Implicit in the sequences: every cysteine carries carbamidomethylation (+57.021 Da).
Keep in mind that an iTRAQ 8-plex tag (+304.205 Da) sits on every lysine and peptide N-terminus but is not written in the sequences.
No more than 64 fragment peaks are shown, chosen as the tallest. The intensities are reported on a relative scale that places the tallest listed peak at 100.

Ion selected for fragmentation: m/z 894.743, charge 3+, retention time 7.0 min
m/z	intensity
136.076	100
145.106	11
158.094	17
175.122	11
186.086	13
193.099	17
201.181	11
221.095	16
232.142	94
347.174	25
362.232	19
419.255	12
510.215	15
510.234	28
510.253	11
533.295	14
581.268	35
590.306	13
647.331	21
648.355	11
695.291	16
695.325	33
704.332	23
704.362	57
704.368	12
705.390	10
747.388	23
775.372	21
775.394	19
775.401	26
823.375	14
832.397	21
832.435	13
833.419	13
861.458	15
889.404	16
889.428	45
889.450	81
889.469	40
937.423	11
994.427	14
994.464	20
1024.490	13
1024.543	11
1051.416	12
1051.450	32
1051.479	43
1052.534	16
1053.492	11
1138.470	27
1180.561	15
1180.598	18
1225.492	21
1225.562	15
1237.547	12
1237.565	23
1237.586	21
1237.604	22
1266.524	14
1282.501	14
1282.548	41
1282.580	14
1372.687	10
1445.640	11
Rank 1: GGGGGGGAGGYQGYGSSGGNQNAYDGR
Match probability: 99%
PTMs: only the fixed ones
Theoretical neutral mass: 2681.1758 Da
Neutral mass: 2681.207 Da
Order taken from the database: Y11-Q12, G15-S16, Q21-N22, Y24-D25
Peak labels: 175.12 -> y1; 232.14 -> y2; 510.23 -> y4; 581.27 -> y5; 823.38 -> y7; 937.42 -> y8; 994.43 -> y9; 1051.45 -> y10; 1138.47 -> y11; 1282.55 -> y13; 362.23 -> b1; 419.26 -> b2; 533.30 -> b4; 647.33 -> b6; 704.36 -> b7; 775.40 -> b8; 832.44 -> b9; 889.45 -> b10; 1180.56 -> b12; 1237.59 -> b13; 158.09 -> y1-NH3; 186.09 -> internal-QG; 136.08 -> Y immonium

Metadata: Organism of origin: Arachis hypogaea. Sample conditions: run type: fraction series; material: shell; extract: high-pH reversed-phase peptide fraction; itraq channels: mixed treatment conditions. Proteins were cut into peptides with trypsin. Measurements were performed with TripleTOF 5600 as the instrument.